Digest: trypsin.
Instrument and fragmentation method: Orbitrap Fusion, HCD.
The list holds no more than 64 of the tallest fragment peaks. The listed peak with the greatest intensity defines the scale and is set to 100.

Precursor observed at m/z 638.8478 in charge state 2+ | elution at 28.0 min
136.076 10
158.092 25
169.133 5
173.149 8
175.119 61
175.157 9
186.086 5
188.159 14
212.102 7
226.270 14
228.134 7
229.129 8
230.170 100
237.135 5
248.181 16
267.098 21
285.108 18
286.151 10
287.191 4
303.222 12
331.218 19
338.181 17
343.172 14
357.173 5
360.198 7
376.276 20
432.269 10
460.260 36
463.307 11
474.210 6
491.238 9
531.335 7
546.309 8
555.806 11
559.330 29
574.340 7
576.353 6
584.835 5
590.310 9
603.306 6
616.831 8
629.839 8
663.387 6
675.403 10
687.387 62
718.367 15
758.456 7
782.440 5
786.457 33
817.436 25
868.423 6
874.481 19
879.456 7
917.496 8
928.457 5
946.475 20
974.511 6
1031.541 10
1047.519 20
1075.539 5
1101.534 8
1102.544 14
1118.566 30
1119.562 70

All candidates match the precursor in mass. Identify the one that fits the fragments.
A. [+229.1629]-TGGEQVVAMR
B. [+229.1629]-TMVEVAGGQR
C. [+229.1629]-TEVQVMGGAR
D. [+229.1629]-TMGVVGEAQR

[+229.1629]-TEVQVMGGAR (C). Matches (b and y ions) = 3 for A, 6 for B, 15 for C and 4 for D.

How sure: 99%
Fragment annotation: tag ion = 230.170 | b4 = 687.387 | y1 = 175.119 | b2 = 460.260 | b5 = 786.457 | b3 = 559.330 | y8 = 817.436 | y1-NH3 = 158.092 | y9 = 946.475 | b1 = 331.218 | y7 = 718.367 | y4-NH3 = 343.172 | a1 = 303.222 | y3-NH3 = 286.151 | a2 = 432.269 | b8 = 1031.541 | y6 = 590.310 | y5 = 491.238 | b6 = 917.496 | y2-NH3 = 229.129 | parent-H2O 2+ = 629.839 | int. VQ = 228.134 | a3 = 531.335 | y4 = 360.198 | a5 = 758.456 | b7 = 974.511 | y5-NH3 = 474.210 | int. GGA = 186.086 | y9-H2O = 928.457